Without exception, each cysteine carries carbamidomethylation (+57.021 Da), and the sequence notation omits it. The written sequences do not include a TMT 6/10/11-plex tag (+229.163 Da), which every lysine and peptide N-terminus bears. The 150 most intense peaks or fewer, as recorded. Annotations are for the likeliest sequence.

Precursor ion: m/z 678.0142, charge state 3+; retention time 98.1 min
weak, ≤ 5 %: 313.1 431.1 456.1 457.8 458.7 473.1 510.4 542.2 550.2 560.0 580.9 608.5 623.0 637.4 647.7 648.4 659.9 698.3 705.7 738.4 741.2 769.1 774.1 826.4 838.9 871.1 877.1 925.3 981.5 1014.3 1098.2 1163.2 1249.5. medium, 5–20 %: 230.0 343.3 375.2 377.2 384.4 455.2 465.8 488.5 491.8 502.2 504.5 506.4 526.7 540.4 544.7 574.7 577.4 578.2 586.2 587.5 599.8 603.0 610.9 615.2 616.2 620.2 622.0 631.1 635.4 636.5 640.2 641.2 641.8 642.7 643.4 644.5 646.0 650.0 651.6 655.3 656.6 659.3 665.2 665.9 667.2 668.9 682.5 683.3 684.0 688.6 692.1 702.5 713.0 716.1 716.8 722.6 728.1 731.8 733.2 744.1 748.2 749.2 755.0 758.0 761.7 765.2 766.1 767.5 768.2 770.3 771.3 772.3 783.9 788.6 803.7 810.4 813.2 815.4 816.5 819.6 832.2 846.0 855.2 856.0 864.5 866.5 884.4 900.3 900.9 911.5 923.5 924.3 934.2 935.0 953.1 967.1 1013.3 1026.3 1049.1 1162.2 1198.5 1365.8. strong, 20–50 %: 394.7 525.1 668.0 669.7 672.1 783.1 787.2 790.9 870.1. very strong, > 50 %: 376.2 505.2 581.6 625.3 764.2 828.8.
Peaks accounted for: 376.2 is y1, 505.2 is y2, 668.0 is y3, 783.1 is y4, 870.1 is y5, 431.1 is b2, 787.2 is b5, 934.2 is b6, 525.1 is b7²⁺, 581.6 is b8²⁺, 1249.5 is b9, 625.3 is b9²⁺, 682.5 is b10²⁺, 764.2 is b11²⁺, 828.8 is b12²⁺, 616.2 is b9-H2O²⁺, 672.1 is precursor-H2O³⁺, 377.2 is y1 13C, 668.9 is y3 13C, 871.1 is y5 13C
Candidate sequences:
#1 NSQEVFDLSDYEK	very strong
Calculated mass: 2031.0202 Da
Backbone bonds with an ion: 9 of 12
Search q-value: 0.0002
Measured neutral mass: 2031.021 Da

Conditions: This one is from Mus musculus. Enzyme used for proteolysis: trypsin. Fragmentation used: CID. The fragment scans are low resolution (about ±0.5 m/z).